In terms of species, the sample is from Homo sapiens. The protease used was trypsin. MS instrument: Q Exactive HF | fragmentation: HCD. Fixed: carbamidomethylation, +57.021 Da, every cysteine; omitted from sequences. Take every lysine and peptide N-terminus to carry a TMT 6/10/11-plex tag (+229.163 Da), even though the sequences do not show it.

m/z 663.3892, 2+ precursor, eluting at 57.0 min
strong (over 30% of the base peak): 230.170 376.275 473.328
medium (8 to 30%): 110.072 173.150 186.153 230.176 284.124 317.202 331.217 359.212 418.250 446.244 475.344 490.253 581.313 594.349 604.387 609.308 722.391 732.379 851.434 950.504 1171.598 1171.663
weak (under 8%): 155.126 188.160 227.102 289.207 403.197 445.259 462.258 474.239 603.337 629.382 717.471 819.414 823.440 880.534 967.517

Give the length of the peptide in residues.
Number of residues: 7.

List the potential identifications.
SEYLEVK (very strong)

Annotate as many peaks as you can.
230.170 (cleaved tag), 289.207 (a1), 317.202 (b1), 376.275 (y1), 418.250 (a2), 446.244 (b2), 475.344 (y2), 581.313 (a3), 604.387 (y3), 609.308 (b3), 717.471 (y4), 722.391 (b4), 823.440 (a5), 851.434 (b5), 880.534 (y5), 950.504 (b6)

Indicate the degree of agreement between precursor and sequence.
m/z (calc) = 663.3895; error = -0.4 ppm.

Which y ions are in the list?
y1, y2, y3, y4 and y5.

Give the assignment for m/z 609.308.
The m/z 609.308 peak is b3, meaning the first 3 residues (SEY), charge 1+.